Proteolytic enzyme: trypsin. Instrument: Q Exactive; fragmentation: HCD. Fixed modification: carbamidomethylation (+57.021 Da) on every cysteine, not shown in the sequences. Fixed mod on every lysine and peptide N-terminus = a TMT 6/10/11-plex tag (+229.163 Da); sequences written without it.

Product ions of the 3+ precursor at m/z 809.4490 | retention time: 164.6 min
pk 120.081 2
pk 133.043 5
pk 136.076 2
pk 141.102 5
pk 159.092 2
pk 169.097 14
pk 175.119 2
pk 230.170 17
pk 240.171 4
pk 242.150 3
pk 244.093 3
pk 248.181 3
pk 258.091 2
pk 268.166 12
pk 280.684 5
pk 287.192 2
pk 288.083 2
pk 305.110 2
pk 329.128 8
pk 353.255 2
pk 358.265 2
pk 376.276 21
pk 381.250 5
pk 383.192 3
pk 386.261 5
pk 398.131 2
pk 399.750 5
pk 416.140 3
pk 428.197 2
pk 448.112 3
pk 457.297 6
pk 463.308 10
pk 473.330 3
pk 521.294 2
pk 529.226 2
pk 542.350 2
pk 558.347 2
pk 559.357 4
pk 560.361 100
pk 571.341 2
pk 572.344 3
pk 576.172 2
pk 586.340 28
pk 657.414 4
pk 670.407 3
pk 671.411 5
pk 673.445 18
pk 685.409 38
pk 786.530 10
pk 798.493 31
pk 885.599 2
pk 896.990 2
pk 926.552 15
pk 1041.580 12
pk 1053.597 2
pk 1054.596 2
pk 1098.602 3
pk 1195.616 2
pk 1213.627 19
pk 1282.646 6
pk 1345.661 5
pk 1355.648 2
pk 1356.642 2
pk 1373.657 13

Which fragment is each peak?
376.276 -> y1 +K, 463.308 -> y2 +S, 560.361 -> y3 +P, 280.684 -> y3 2+, 673.445 -> y4 +I, 786.530 -> y5 +L, 885.599 -> y6 +V, 287.192 -> b1 +G, 386.261 -> b2 +V, 457.297 -> b3 +A, 586.340 -> b4 +E, 685.409 -> b5 +V, 798.493 -> b6 +L, 926.552 -> b7 +Q, 1041.580 -> b8 +D, 1098.602 -> b9 +G, 1213.627 -> b10 +D, 1373.657 -> b11 +C, 542.350 -> y3-H2O, 1195.616 -> b10-H2O, 1355.648 -> b11-H2O, 1356.642 -> b11-NH3, 358.265 -> a2, 558.347 -> a4, 657.414 -> a5, 1345.661 -> a11, 141.102 -> int PA-CO, 169.097 -> int PA, 242.150 -> int LQ, 244.093 -> int QD, 258.091 -> int CP, 268.166 -> int PAV, 288.083 -> int DGD, 329.128 -> int CPA, 381.250 -> int PAVL, 416.140 -> int QDGD, 428.197 -> int CPAV, 448.112 -> int DGDC, 133.043 -> C(cam) immonium, 230.170 -> intact tag

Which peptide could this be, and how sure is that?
{"GVAEVLQDGDCPAVLIPSK": 0.99}

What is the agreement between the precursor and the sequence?
Against the calculated m/z of 809.4504, the error is -1.7 ppm.